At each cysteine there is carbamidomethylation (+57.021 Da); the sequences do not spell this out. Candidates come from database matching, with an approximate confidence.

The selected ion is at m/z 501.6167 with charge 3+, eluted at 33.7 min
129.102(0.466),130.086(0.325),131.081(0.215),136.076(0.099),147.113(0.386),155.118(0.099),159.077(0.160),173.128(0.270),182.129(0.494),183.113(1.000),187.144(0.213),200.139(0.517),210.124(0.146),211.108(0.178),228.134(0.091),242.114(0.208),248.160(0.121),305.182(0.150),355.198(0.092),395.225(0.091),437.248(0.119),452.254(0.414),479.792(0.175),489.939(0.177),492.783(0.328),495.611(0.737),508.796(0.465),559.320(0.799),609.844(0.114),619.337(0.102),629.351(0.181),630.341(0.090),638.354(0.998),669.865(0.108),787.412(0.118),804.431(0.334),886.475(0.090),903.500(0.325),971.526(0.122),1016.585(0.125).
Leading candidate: QVGTTLVNRTQGTK
Match probability: 0.99
Modified residues: none | Chemical formula: C62H111N21O22 | Mass error: +4.7 ppm | Intensity explained: 68% | Bond coverage: 9 of 13 | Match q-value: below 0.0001 | From protein: Small ribosomal subunit protein eS1 (LOC113498677, A0A7E5W2S7) | Location: 43-56 | Organism: Trichoplusia ni | Neutral mass: 1501.828 Da | Residues the ladder does not order: Q1-V2, N8-Q11
Peaks accounted for: 129.102 y1-18, 130.086 y1-17, 131.081 internal GT-28, 147.113 y1, 159.077 internal GT, 200.139 a2, 210.124 b2-18, 211.108 b2-17, 228.134 b2, 248.160 y2, 305.182 y3, 452.254 y8^2+, 495.611 parent-18^3+, 508.796 y9^2+, 559.320 y10^2+, 609.844 y11^2+, 619.337 b12-18^2+, 629.351 y12-18^2+, 638.354 y12^2+, 669.865 b13-18^2+, 787.412 y7-17, 804.431 y7, 886.475 y8-17, 903.500 y8, 1016.585 y9

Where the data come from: Sample organism: Trichoplusia ni. The sample: strain: High Five cells; material: purified recombinant human UBR4/KCMF1/CALM1 complex with copurified insect proteins; extract: HisTrap affinity and size-exclusion purification. enzyme=trypsin. Instrument: Orbitrap Exploris 480; fragmentation: HCD.